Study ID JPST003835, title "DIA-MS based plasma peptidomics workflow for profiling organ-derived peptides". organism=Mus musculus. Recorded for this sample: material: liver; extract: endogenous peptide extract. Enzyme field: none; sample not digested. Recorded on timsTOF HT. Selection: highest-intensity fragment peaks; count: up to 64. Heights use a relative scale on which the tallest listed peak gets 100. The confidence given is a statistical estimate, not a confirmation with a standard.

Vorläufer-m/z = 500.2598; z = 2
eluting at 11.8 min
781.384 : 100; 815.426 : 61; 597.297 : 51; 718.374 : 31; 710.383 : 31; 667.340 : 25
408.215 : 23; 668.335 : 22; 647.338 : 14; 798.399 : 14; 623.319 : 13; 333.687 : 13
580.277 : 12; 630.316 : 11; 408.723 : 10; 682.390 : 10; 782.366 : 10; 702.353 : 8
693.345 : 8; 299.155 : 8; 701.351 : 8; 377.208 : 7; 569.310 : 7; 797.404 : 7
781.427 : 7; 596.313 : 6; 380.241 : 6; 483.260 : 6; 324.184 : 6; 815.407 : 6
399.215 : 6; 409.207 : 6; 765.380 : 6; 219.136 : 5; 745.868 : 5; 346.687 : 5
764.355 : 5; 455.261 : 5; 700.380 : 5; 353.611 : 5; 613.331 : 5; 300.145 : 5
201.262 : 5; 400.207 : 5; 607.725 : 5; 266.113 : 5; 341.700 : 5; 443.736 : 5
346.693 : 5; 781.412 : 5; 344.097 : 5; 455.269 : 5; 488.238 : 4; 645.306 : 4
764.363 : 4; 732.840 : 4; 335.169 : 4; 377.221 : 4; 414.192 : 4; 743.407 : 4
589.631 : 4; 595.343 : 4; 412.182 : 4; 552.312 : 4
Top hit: [+42.0106]-AAPAKGENLS 99%
Theoretical neutral mass: 998.5033 Da
Matched intensity: 52%
Backbone bonds with an ion: 6 of 9
Measured neutral mass: 998.505 Da
Order not fixed by the main ion series: K5-E7, L9-S10
Explained peaks:
- y2, 219.136
- y6, 647.338
- y7, 718.374
- y8, 815.426
- y8++, 408.215
- y9++, 443.736
- b7, 667.340
- b8, 781.384
- y6-NH3, 630.316
- y7-NH3, 701.351
- y8-NH3, 798.399
- y8-H2O++, 399.215
- b4-H2O, 335.169
- b8-NH3, 764.355
- int PAKGE, 483.260
- int PAKGEN, 597.297